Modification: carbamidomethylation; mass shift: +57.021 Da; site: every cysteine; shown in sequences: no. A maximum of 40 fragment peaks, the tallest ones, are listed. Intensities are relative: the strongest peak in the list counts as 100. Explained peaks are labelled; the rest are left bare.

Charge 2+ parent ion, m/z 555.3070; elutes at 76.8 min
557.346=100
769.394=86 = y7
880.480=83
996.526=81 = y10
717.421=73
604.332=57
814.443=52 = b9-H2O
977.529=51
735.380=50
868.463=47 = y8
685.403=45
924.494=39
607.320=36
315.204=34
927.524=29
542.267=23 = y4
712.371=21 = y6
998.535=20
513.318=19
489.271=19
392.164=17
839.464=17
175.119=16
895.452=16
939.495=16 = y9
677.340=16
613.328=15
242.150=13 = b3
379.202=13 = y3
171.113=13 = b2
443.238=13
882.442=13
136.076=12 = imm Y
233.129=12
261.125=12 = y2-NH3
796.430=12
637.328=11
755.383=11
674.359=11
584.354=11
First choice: IGAVGGIYTMK [0.99]
Modifications: none | Chemical formula: C50H84N12O14S | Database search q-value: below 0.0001 | Source protein: Inorganic phosphate transporter PT2 (PT2, A0A125YY03) | Protein positions: 485-495 | Stretches of unproven order: G6-I7, T9-K11

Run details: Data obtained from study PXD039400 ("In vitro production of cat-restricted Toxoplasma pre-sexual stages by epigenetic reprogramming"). Species listed for the study: Homo sapiens and Toxoplasma gondii RH. Sample details: strain: RH AP2XII-1 mAID / AP2XI-2 mAID; material: infected human foreskin fibroblast cells; genotype: AP2XII-1 and AP2XI-2 conditional double knockdown (auxin-inducible degron); treatment: indole-3-acetic acid (AP2 depletion); time: 48 h; medium: DMEM with 10% fetal bovine serum. Proteolysis: trypsin. Spectra from Q Exactive HF.